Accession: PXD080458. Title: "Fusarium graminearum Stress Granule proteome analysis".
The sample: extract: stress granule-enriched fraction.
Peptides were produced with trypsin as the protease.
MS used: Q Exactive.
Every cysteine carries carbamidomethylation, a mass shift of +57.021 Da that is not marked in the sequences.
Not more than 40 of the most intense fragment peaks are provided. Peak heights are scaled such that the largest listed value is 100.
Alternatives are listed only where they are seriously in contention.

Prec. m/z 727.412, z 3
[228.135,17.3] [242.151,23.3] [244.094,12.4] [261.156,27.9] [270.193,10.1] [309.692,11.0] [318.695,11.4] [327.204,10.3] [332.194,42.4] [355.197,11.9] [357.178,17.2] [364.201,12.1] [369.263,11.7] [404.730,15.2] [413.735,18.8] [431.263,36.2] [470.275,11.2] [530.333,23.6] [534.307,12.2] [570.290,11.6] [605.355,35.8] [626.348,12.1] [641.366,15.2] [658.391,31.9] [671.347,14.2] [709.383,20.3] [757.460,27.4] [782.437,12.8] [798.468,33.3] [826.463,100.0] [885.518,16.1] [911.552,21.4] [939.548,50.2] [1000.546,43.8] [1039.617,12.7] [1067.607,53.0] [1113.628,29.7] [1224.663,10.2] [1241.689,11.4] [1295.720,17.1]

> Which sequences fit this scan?
IRVPCTVLQLDQVQVVANK [99%]

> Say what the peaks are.
b7 = 826.463; b9 = 1067.607; b8 = 939.548; y9 = 1000.546; y3 = 332.194; y4 = 431.263; a7 = 798.468; y6 = 658.391; y10 = 1113.628; y2 = 261.156; y7 = 757.460; y5 = 530.333; internal-LQ = 242.151; a8 = 911.552; b6-H2O = 709.383; b7 2+ = 413.735; internal-QV = 228.135; internal-QLD = 357.178; b11 = 1295.720; y8 = 885.518; b7-H2O 2+ = 404.730; y6-NH3 = 641.366; a9 = 1039.617; internal-DQ = 244.094; b9 2+ = 534.307; b5 = 626.348; b6 2+ = 364.201; b6-H2O 2+ = 355.197; b3 = 369.263; y11 = 1241.689; b8 2+ = 470.275; internal-VQV = 327.204; y11-NH3 = 1224.663; b2 = 270.193

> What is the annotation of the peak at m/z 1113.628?
The ion at m/z 1113.628 is y10, corresponding to the last 10 residues (LDQVQVVANK), charge 1+.

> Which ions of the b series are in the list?
b2, b3, b5, b6, b7, b8, b9 and b11.